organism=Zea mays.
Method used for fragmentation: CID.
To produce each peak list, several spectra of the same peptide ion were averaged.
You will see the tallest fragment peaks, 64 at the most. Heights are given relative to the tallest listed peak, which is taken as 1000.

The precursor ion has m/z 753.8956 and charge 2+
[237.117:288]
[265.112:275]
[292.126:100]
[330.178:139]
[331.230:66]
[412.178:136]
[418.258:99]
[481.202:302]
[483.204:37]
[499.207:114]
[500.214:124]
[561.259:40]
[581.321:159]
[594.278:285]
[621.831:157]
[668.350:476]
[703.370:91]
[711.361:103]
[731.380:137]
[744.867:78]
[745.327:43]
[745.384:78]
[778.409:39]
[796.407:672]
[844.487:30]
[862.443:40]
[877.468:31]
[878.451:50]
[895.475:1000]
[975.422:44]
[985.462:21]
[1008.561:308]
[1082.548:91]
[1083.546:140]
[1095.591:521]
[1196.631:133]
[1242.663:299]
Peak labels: 331.230 [y3 +LAK], 418.258 [y4 +S], 581.321 [y5 +Y], 668.350 [y6 +S], 796.407 [y7 +Q], 895.475 [y8 +V], 1008.561 [y9 +I], 1095.591 [y10 +S], 1242.663 [y11 +F], 621.831 [y11++], 703.370 [y12++ +Y], 265.112 [b2 +TY], 412.178 [b3 +F], 499.207 [b4 +S], 711.361 [b6 +IV], 778.409 [y7-H2O], 877.468 [y8-H2O], 878.451 [y8-NH3], 481.202 [b4-H2O], 594.278 [b5-H2O], 237.117 [a2], 744.867 [parent-H2O++], 745.384 [parent-NH3++]
Suggested sequence: TYFSIVQSYSLAK
Probability: 99%
Monoisotopic mass: 1505.7766 Da
Matched intensity: 83%
Source protein: Large ribosomal subunit protein bL32c (rpl32, Q05566)
Protein positions: 24-36
Organism: Zea mays
Stretches of unproven order: L11-K13